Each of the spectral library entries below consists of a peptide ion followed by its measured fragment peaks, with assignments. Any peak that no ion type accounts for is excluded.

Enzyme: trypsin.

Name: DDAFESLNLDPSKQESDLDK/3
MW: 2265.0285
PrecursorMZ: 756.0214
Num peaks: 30
84.0797 12 imm(K-17)
86.0949 27 imm(L/I)
87.0550 7 imm(N)
88.0369 9 a1
120.0779 49 imm(F)
147.1100 9 y1
185.0904 9 int. PS
191.1180 18 int. AF-28
203.0644 43 a2
216.1318 8 int. SK
217.0804 6 int. ES
219.1122 8 int. AF
231.0588 100 b2
249.1206 11 int. FE-28
262.1351 22 y2
274.1013 9 a3
277.1179 20 int. FE
302.0940 33 b3
313.1862 11 int. PSK
315.1648 9 int. SLN
490.2467 9 y4
570.2796 12 int. PSKQE
577.2753 10 y5
706.3384 9 y6
772.3331 6 b14-17^2
817.3658 8 y7-17
834.3824 8 y7
1146.5693 27 y10
1261.6132 6 y11
1374.7003 6 y12
Posterior probability: 99%